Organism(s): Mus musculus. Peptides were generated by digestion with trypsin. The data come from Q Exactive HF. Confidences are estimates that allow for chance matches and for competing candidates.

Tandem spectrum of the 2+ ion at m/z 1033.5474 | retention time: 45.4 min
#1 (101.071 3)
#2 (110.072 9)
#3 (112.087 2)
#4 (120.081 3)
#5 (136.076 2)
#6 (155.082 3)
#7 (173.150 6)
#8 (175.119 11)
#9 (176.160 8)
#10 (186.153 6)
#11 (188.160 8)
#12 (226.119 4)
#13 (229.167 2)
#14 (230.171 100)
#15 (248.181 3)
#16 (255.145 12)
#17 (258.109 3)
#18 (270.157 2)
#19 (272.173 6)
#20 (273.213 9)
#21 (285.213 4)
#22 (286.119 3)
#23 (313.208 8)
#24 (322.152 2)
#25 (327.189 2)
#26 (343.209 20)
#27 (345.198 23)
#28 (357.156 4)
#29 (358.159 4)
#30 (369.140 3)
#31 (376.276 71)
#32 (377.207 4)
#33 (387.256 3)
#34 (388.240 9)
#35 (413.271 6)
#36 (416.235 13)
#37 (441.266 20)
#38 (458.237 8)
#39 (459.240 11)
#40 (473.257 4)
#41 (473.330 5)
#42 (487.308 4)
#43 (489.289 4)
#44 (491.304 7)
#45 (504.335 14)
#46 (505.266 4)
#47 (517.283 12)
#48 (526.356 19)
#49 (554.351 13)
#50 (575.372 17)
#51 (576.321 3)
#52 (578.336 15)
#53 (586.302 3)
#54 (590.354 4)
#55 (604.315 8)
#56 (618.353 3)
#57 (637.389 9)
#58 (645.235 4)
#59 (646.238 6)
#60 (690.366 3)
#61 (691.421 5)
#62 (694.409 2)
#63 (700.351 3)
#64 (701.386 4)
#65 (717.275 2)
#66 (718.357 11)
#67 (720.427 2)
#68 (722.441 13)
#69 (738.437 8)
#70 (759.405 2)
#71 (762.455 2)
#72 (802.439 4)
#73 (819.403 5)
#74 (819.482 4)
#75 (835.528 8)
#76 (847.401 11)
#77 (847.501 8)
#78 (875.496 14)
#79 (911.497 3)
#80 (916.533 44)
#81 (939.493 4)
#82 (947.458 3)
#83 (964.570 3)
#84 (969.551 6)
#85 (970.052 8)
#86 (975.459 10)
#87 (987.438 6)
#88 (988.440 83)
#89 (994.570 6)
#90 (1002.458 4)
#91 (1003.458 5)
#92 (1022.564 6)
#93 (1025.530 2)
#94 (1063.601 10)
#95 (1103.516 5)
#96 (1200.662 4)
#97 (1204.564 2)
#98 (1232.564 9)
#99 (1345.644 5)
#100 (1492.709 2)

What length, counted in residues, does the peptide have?
Peptide length = 14 residues.

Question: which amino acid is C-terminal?
K, lysine.

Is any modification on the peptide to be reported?
Yes, it bears a TMT 6/10/11-plex tag on the N-terminus, oxidation on M1, oxidation on M4 and a TMT 6/10/11-plex tag on K14.

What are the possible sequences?
[TMT6plex]-M[Oxidation]QIM[Oxidation]THFPGAISDK[TMT6plex], 0.99

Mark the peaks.
376.276 is y1 +K[TMT6plex] | 491.304 is y2 +D | 578.336 is y3 +S | 691.421 is y4 +I | 762.455 is y5 +A | 819.482 is y6 +G | 916.533 is y7 +P | 1063.601 is y8 +F | 1200.662 is y9 +H | 377.207 is b1 +[TMT6plex]-M[Oxidation] | 505.266 is b2 +Q | 618.353 is b3 +I | 441.266 is b2-CH4SO | 554.351 is b3-CH4SO | 701.386 is b4-CH4SO | 802.439 is b5-CH4SO | 939.493 is b6-CH4SO | 590.354 is a3 | 226.119 is int. PGA | 101.071 is immonium Q | 110.072 is immonium H | 120.081 is immonium F | 230.171 is cleaved tag